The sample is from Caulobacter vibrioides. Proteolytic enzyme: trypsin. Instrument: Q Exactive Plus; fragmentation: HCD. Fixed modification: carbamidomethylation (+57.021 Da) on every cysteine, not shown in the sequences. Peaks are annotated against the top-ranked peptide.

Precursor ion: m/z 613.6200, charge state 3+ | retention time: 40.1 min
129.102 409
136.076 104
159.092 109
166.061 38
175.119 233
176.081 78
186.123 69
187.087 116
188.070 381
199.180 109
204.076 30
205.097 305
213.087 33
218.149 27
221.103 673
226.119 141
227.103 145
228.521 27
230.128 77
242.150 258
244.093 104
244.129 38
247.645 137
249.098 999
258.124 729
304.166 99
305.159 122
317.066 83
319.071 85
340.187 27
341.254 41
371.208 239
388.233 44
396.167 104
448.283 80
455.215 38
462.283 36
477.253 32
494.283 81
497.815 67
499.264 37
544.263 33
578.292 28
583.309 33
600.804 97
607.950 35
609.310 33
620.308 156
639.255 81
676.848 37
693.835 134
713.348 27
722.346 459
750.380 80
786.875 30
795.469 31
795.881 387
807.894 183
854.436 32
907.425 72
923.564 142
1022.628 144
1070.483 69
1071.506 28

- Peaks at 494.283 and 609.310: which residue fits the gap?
  The step is 115.027; aspartate (D) has residue mass 115.027 and matches it.

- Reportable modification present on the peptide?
  Modified: yes (cyclisation to pyroglutamate on the N-terminus).

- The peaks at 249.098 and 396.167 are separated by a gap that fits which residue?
  The gap is 147.069, which matches phenylalanine (F), residue mass 147.068.

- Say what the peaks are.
  175.119 [y_1] | 494.283 [y_3] | 247.645 [y_3 2+] | 609.310 [y_4] | 305.159 [y_4 2+] | 544.263 [y_8 2+] | 600.804 [y_9 2+] | 693.835 [y_11 2+] | 722.346 [y_12 2+] | 795.881 [y_13 2+] | 249.098 [b_2] | 396.167 [b_3] | 639.255 [b_6] | 477.253 [y_3-NH3] | 907.425 [y_7-NH3] | 1070.483 [y_8-NH3] | 713.348 [y_12-H2O 2+] | 786.875 [y_13-H2O 2+] | 221.103 [a_2] | 607.950 [parent-NH3 3+] | 205.097 [int. FG] | 244.093 [int. GGE] | 136.076 [imm. Y]

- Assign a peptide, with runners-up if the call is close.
  #1 [-17.0265]-QHFGGEIYSLDDYRR (prob. 99%)